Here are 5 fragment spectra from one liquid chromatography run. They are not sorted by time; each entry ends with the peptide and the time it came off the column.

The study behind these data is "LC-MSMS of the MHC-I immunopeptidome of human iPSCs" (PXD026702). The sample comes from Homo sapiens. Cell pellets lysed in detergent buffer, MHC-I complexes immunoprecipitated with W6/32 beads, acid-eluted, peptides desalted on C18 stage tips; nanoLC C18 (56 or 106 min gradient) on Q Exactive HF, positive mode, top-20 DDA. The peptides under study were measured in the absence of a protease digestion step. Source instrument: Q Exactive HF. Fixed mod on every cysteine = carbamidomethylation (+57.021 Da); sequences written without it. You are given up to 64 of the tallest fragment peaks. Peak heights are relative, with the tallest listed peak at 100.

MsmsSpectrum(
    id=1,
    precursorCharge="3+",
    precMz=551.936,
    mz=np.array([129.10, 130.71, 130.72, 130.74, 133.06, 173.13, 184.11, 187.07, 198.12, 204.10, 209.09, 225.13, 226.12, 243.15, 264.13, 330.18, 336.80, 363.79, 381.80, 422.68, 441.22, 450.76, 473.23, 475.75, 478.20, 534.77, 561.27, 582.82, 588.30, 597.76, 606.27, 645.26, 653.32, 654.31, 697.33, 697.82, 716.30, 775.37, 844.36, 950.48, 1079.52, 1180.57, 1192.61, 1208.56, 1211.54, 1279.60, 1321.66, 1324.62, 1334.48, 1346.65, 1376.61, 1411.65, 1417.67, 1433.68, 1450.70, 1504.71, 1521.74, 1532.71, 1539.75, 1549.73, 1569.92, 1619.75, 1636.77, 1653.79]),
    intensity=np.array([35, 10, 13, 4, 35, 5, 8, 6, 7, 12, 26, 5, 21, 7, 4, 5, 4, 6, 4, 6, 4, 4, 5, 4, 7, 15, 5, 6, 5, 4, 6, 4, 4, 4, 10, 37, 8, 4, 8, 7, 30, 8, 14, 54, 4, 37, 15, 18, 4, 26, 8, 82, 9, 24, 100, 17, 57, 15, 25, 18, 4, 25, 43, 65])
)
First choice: NKSLAEQRQHEEAN
Posterior probability: 99%
Peak labels: y1 at 133.06; y2 at 204.10; y10 at 1211.54; y10++ at 606.27; y11 at 1324.62; y12 at 1411.65; y13 at 1539.75; b2 at 243.15; b3 at 330.18; b10 at 1192.61; b11 at 1321.66; b12 at 1450.70; b13 at 1521.74; y2-NH3 at 187.07; y10-NH3++ at 597.76; y11-NH3++ at 654.31; y12-H2O++ at 697.33; y12-NH3++ at 697.82; b2-H2O at 225.13; b2-NH3 at 226.12; b10-NH3++ at 588.30; b12-NH3 at 1433.68; b13-NH3 at 1504.71; precursor at 1653.79
Eluted at 15.4 min

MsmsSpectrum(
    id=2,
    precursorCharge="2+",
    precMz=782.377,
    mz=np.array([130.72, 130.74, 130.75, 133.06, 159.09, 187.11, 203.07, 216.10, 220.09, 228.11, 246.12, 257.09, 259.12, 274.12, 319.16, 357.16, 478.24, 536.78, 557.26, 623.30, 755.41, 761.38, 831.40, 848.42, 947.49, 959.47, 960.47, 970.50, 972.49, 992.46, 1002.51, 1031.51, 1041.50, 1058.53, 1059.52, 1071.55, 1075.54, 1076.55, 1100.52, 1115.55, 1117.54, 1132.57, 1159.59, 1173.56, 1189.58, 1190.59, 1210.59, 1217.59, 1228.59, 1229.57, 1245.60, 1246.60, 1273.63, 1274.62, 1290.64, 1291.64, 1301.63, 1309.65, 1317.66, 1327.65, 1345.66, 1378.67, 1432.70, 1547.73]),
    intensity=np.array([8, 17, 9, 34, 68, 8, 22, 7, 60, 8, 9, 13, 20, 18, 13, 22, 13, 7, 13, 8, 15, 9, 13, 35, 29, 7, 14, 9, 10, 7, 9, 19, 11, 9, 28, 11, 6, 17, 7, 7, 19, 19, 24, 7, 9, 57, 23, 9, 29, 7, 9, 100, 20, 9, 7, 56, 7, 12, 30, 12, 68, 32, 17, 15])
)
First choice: WSTGGQVSRASQVSN
Posterior probability: 99%
Peak labels: y1 at 133.06; y2 at 220.09; y3 at 319.16; y7 at 761.38; y8 at 848.42; y9 at 947.49; y10 at 1075.54; y11 at 1132.57; y12 at 1189.58; y13 at 1290.64; b2 at 274.12; b9 at 959.47; b11 at 1117.54; b12 at 1245.60; b12++ at 623.30; y2-NH3 at 203.07; y8-NH3 at 831.40; y10-NH3 at 1058.53; y11-NH3 at 1115.55; b3-H2O at 357.16; b11-NH3 at 1100.52; b13-NH3 at 1327.65; a2 at 246.12; a12 at 1217.59; internal-VS at 187.11; internal-SQ at 216.10; Imm-W at 159.09
Eluted at 35.4 min

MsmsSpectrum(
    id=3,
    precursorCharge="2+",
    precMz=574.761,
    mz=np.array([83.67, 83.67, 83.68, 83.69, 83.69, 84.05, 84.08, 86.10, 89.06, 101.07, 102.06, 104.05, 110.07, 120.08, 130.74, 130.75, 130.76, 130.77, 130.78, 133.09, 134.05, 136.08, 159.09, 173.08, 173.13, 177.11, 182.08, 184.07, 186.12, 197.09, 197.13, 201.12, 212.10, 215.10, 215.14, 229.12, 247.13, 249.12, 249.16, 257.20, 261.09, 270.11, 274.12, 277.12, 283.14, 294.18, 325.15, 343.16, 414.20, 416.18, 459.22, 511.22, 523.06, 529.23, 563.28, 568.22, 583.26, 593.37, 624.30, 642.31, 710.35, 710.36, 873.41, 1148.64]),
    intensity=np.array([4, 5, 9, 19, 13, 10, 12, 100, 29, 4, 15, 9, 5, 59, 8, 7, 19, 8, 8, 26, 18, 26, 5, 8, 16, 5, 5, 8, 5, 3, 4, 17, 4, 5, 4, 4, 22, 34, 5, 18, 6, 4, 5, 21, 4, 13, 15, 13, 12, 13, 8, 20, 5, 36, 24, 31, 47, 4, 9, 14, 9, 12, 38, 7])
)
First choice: (+42.01)-ATQADLMELD
Posterior probability: 99%
Peak labels: y1 at 134.05; y2 at 247.13; b2 at 215.10; b3 at 343.16; b4 at 414.20; b5 at 529.23; b6 at 642.31; y2-H2O at 229.12; b2-H2O at 197.09; b3-H2O at 325.15; b5-H2O at 511.22; b6-H2O at 624.30; internal-TQAD at 416.18; Imm-E-H2O at 84.05; Imm-L/I at 86.10; Imm-Q at 101.07; Imm-E at 102.06; Imm-M at 104.05
Eluted at 70.5 min

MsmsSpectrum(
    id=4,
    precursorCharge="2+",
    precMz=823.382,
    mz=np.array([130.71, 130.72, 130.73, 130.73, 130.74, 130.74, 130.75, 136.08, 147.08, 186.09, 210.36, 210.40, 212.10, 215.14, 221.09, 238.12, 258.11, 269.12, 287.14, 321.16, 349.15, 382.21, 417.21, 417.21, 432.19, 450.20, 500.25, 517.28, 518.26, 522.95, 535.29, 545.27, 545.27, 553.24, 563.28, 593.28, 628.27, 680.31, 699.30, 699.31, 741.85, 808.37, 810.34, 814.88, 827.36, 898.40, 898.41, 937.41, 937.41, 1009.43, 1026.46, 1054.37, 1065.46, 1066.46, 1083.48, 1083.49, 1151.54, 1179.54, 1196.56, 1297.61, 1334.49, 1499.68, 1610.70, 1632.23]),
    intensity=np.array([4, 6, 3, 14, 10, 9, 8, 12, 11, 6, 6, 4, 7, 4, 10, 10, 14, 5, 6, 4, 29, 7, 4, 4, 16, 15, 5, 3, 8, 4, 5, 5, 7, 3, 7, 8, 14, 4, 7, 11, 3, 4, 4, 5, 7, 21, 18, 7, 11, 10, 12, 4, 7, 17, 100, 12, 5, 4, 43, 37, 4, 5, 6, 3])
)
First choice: YGQTLGQAQAHSQEQ
Posterior probability: 99%
Peak labels: y1 at 147.08; y5 at 628.27; y6 at 699.31; y7 at 827.36; y8 at 898.40; y9 at 1026.46; y10 at 1083.48; y11 at 1196.56; y12 at 1297.61; y14++ at 741.85; b2 at 221.09; b3 at 349.15; b4 at 450.20; b5 at 563.28; b14 at 1499.68; y2-H2O at 258.11; y7-NH3 at 810.34; y9-NH3 at 1009.43; y10-H2O at 1065.46; y10-NH3 at 1066.46; y11-NH3 at 1179.54; b4-H2O at 432.19; b5-H2O at 545.27; a3 at 321.16; a5 at 535.29; precursor-NH3++ at 814.88; internal-GQ at 186.09; internal-TL at 215.14; internal-GQT-H2O at 269.12; internal-GQT at 287.14; Imm-Y at 136.08
Eluted at 29.6 min

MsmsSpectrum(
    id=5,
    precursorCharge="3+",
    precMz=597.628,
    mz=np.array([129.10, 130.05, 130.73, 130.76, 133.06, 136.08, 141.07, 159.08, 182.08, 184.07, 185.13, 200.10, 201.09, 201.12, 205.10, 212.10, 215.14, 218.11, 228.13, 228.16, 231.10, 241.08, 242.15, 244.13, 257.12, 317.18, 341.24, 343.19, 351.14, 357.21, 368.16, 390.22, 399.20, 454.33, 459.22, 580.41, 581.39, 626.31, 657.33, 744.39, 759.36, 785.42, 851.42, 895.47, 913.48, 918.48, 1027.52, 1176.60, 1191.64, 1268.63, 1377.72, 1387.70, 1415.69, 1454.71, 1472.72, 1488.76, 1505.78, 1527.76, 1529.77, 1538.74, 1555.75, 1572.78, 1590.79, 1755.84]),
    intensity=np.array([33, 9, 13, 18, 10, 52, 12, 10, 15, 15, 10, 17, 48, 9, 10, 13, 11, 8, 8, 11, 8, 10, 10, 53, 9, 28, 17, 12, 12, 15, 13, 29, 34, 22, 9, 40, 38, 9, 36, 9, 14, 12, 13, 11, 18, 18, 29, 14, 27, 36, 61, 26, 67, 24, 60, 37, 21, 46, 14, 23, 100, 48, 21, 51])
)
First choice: WRWQKQNPSGFGTQA
Posterior probability: 99%
Peak labels: y2 at 218.11; b2 at 343.19; b4 at 657.33; b5 at 785.42; b6 at 913.48; b7 at 1027.52; b10 at 1268.63; b11 at 1415.69; b12 at 1472.72; b14++ at 851.42; y2-H2O at 200.10; y2-NH3 at 201.09; b6-H2O at 895.47; b10-NH3++ at 626.31; b12-H2O at 1454.71; b13-H2O at 1555.75; a11 at 1387.70
Eluted at 54.2 min